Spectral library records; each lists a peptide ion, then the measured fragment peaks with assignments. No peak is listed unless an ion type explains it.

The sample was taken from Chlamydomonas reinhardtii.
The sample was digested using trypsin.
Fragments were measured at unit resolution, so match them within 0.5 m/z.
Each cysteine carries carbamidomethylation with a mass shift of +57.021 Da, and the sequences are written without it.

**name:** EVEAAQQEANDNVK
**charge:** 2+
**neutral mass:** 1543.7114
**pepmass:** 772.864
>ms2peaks
[475.31]=38 y4,[482.23]=47 b5-H2O,[500.26]=55 b5,[589.28]=36 y5,[594.42]=81 y11^2+,[739.27]=77 b7-NH3
[789.32]=100 y7,[917.40]=92 y8,[918.32]=37 y8 13C,[1045.58]=76 y9,[1116.66]=91 y10,[1187.63]=51 y11
Estimated probability: 99%